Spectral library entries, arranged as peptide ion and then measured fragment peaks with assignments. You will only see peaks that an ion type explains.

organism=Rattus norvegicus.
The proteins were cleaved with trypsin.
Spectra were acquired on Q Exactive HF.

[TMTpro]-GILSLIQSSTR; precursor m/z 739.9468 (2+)
[175.12, 36] = y1+
[362.24, 29] = b1+
[447.32, 15] = a2+
[450.23, 12] = y4+
[475.32, 33] = b2+
[578.29, 13] = y5+
[588.40, 30] = b3+
[657.43, 18] = b4-H2O+
[675.44, 45] = b4+
[691.37, 16] = y6+
[730.94, 29] = prec-H2O++
[770.51, 20] = b5-H2O+
[788.52, 63] = b5+
[804.46, 14] = y7+
[891.49, 45] = y8+
[901.60, 44] = b6+
[1004.57, 54] = y9+
[1029.66, 18] = b7+
[1117.66, 22] = y10+
[1478.89, 999] = prec+
Confidence: 99%

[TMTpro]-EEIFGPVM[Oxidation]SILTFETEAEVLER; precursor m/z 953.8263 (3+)
[120.08, 151] = immonium F
[175.12, 146] = y1+
[254.15, 78] = internal GPV
[304.16, 57] = y2+
[344.16, 87] = internal PVM[Oxidation]
[401.19, 67] = internal GPVM[Oxidation]
[417.25, 85] = y3+
[516.31, 106] = y4+
[563.30, 150] = b2+
[645.36, 69] = y5+
[676.38, 467] = b3+
[716.39, 177] = y6+
[823.45, 729] = b4+
[880.47, 999] = b5+
[977.53, 97] = b6+
[1048.60, 141] = a7+
[1075.52, 234] = y9+
[1076.60, 475] = b7+
[1222.60, 338] = y10+
[1223.63, 88] = b8+
[1292.65, 138] = b9-H2O+
[1310.66, 82] = b9+
[1323.64, 443] = y11+
[1418.72, 58] = y12-H2O+
[1436.73, 410] = y12+
Confidence: 99%

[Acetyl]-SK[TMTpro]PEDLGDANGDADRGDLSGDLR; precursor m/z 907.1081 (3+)
[158.09, 12] = y1-NH3+
[175.12, 73] = y1+
[271.18, 20] = y2-NH3+
[288.20, 539] = y2+
[305.21, 18] = whole tag
[342.13, 24] = internal PED
[534.36, 19] = a2+
[544.34, 20] = b2-H2O+
[547.28, 12] = y5+
[562.35, 120] = b2+
[627.26, 18] = internal PEDLGD
[660.37, 104] = y6+
[788.45, 20] = b4+
[832.42, 37] = y8+
[903.47, 103] = b5+
[971.49, 16] = y9-NH3+
[988.52, 87] = y9+
[1016.56, 20] = b6+
[1030.48, 52] = b17++
[1157.56, 18] = y11-NH3+
[1174.58, 109] = y11+
[1188.61, 67] = b8+
[1329.60, 14] = y13-NH3+
[1443.65, 15] = y14-NH3+
[1514.69, 14] = y15-NH3+
[1531.71, 206] = y15+
[1545.73, 22] = b12+
[1703.76, 13] = y17+
[1731.80, 12] = b14+
[1798.82, 21] = y18-H2O+
[1816.84, 201] = y18+
[1931.87, 32] = y19+
[2140.94, 15] = y21-NH3+
[2157.96, 91] = y21+
[2173.03, 13] = b18+
[2414.10, 51] = b21-H2O+
[2432.11, 355] = b21+
[2528.16, 24] = b22-NH3+
[2590.27, 15] = y22+
[2719.31, 999] = prec+
Confidence: 99%

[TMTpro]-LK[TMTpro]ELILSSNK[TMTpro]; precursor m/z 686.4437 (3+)
[305.21, 305] = whole tag
[418.30, 169] = b1+
[451.32, 549] = y1+
[565.36, 127] = y2+
[652.40, 213] = y3+
[739.43, 485] = y4+
[852.51, 402] = y5+
[965.60, 184] = y6+
[979.64, 377] = b3+
[1064.73, 122] = a4+
[1092.73, 655] = b4+
[1177.82, 106] = a5+
[1205.81, 623] = b5+
[1318.90, 305] = b6+
[1405.93, 94] = b7+
[1640.02, 124] = y9+
[2057.32, 999] = prec+
Confidence: 99%

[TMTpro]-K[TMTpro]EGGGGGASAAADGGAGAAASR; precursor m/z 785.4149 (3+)
[175.12, 210] = y1+
[433.78, 121] = b2++
[515.26, 55] = y6-NH3+
[576.34, 79] = b7++
[611.86, 156] = b8++
[655.37, 206] = b9++
[717.36, 999] = y9+
[761.93, 132] = b12++
[832.39, 231] = y10+
[903.43, 201] = y11+
[974.47, 179] = y12+
[1045.50, 119] = y13+
[1132.53, 101] = y14+
[1203.58, 54] = y15+
[1317.61, 86] = y17+
[1488.68, 174] = y20+
[1617.72, 165] = y21+
Confidence: 99%

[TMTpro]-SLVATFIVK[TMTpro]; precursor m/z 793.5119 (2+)
[120.08, 133] = immonium F
[305.21, 134] = whole tag
[392.25, 116] = b1+
[451.32, 308] = y1+
[477.34, 26] = a2+
[505.33, 142] = b2+
[550.39, 147] = y2+
[576.40, 33] = a3+
[604.40, 194] = b3+
[663.47, 103] = y3+
[675.44, 156] = b4+
[758.47, 45] = b5-H2O+
[776.48, 156] = b5+
[810.54, 87] = y4+
[895.56, 38] = a6+
[905.54, 96] = b6-H2O+
[911.59, 98] = y5+
[923.55, 158] = b6+
[982.63, 128] = y6+
[1036.64, 186] = b7+
[1081.70, 52] = y7+
[1135.71, 115] = b8+
[1194.78, 25] = y8+
[1586.02, 999] = prec+
Confidence: 99%